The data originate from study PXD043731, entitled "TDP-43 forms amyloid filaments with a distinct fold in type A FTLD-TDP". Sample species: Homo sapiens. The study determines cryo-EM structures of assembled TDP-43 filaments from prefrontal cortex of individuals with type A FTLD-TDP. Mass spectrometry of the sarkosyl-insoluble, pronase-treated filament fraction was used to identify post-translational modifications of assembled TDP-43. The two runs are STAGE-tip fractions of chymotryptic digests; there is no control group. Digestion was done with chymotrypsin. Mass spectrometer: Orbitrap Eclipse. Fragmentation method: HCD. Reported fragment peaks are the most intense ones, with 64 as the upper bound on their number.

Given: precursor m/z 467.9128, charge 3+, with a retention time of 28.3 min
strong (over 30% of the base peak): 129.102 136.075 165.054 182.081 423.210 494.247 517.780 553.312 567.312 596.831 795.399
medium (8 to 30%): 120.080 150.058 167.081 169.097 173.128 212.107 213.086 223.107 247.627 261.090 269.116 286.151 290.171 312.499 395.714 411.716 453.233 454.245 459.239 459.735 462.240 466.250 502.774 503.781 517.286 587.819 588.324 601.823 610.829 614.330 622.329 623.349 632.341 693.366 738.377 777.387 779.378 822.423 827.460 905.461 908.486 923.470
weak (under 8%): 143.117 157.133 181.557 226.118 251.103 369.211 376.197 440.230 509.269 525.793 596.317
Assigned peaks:
| m/z | ion |
|---|---|
| 182.081 | y1+ +Y |
| 269.116 | y2+ +S |
| 623.349 | y5+ +RVV |
| 738.377 | y6+ +D |
| 795.399 | y7+ +G |
| 908.486 | y8+ +I |
| 286.151 | b2+ +ER |
| 423.210 | b3+ +H |
| 212.107 | b3++ |
| 494.247 | b4+ +A |
| 247.627 | b4++ |
| 779.378 | b7+ +IGD |
| 517.780 | b9++ +RV |
| 567.312 | b10++ +V |
| 610.829 | b11++ +S |
| 251.103 | y2-H2O+ |
| 777.387 | y7-H2O+ |
| 459.239 | b8-H2O++ |
| 459.735 | b8-NH3++ |
| 509.269 | b9-NH3++ |
| 601.823 | b11-H2O++ |
| 466.250 | a4+ |
| 462.240 | precursor-NH3+++ |
| 136.075 | Y immonium |
Candidates:
* ERHAIGDRVVSY [0.98]
Modified residues: none
Elemental formula: C60H96N20O19
Monoisotopic mass: 1400.7161 Da
Matched intensity: 54%
Protein match: E3 ubiquitin-protein ligase HECW1 (HECW1, Q76N89)
Protein positions: 310-321
Organism: Homo sapiens